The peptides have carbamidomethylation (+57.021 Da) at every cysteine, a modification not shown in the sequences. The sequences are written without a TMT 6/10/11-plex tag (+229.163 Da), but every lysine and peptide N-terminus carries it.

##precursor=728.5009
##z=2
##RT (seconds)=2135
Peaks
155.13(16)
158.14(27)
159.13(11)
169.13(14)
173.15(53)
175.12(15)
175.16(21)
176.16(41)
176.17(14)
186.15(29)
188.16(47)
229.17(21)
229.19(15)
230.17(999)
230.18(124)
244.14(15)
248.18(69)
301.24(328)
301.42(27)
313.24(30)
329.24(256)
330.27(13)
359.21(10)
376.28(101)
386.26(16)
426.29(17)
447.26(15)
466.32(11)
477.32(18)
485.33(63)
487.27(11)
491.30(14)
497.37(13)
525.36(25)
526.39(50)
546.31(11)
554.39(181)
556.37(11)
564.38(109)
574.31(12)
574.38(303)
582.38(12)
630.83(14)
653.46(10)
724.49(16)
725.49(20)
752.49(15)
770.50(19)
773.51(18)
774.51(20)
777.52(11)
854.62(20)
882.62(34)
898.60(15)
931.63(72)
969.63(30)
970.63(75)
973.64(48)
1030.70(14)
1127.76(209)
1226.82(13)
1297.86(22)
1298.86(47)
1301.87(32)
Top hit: VPVKPTK
Reliability: secure
Next best: none close
Mods: only the fixed ones | Formula: C60[13C]12H125N12[15N]3O15 | Calculated monoisotopic mass: 1454.9793 Da | Precursor error: +5.4 ppm | Organism: Mus musculus | Order not shown by the fragments: none
Fragment ions: [(230.17, "cleaved tag"), (301.24, "a1"), (329.24, "b1"), (376.28, "y1"), (426.29, "b2"), (466.32, "y4++"), (477.32, "y2"), (497.37, "a3"), (525.36, "b3"), (554.39, "int(PVK)"), (556.37, "y3-H2O"), (564.38, "y6++"), (574.38, "y3"), (752.49, "int(PVKPT)"), (854.62, "a4"), (882.62, "b4"), (931.63, "y4"), (1030.70, "y5"), (1127.76, "y6")]

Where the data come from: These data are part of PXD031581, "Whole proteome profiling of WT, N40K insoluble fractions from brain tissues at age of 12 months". Derived from Mus musculus. Conditions of this sample: run type: fraction series; material: hippocampus; time: 12 months of age; extract: RIPA-insoluble fraction (8 M urea, 2% SDS); tmt mix: wild type and N40K transgenic; fraction: 36. The digesting enzyme was trypsin. These are HCD spectra acquired on Q Exactive HF.